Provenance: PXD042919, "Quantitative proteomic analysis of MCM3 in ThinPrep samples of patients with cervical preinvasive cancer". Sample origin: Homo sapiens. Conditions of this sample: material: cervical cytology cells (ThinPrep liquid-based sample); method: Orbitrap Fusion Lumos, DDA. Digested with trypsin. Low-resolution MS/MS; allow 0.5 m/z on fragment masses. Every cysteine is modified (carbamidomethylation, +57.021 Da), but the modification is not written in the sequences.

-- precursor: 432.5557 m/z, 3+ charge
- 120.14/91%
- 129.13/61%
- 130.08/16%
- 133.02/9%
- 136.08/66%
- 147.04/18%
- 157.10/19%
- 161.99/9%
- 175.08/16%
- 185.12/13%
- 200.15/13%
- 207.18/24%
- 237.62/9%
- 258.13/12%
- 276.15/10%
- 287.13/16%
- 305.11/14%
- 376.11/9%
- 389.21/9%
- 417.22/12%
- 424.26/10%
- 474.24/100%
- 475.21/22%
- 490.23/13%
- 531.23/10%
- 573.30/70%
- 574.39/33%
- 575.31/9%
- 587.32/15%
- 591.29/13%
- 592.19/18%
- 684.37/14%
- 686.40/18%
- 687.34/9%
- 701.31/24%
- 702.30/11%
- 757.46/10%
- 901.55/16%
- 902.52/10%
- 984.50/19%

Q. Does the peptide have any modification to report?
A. None to report.

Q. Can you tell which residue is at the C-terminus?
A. Arginine, symbol R.

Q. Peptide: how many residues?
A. A total of 13 residues.

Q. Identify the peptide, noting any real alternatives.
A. FSCGSAIVGGGKR
Est. probability: 99%

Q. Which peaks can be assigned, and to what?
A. 175.08: y1, 417.22: y4, 474.24: y5, 237.62: y5++, 573.30: y6, 287.13: y6++, 686.40: y7, 757.46: y8, 901.55: y10, 531.23: y11++, 157.10: y1-H2O, 592.19: b6-H2O, 207.18: a2, 120.14: F immonium, 475.21: y5 M+1, 574.39: y6 M+1, 687.34: y7 M+1, 902.52: y10 M+1

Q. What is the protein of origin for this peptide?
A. Keratin, type II cytoskeletal 4 (KRT4, P19013), residues 15 to 27.